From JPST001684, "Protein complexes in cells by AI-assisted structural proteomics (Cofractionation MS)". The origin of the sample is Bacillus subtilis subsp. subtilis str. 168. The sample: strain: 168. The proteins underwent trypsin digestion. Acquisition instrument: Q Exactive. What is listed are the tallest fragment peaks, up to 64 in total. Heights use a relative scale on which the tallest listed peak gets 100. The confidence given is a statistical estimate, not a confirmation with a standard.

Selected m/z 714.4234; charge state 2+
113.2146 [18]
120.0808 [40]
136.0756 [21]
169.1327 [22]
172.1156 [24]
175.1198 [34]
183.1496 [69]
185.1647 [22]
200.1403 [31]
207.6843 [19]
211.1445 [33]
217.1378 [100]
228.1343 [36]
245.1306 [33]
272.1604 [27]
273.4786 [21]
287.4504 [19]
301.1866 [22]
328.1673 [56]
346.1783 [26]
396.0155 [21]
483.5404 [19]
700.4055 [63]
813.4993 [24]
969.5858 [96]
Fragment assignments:
m/z 175.1198: y1 +R
m/z 700.4055: y7
m/z 813.4993: y8 +L
m/z 969.5858: y10 +GV
m/z 245.1306: b2 +ML
m/z 346.1783: b3 +T
m/z 328.1673: b3-18
m/z 217.1378: a2
m/z 228.1343: internal GAV
m/z 272.1604: internal TIG
Peptide: MLTIGVLGLQGAVR
Posterior probability: 90%
Chemical formula: C63H114N18O17S
Precursor mass error: -0.5 ppm
Source protein: Pyridoxal 5'-phosphate synthase subunit PdxT (pdxT, P37528)
Position in protein: 1-14
Taxon: Bacillus subtilis
Residues the ladder does not order: M1-L2, G5-V6, G8-V13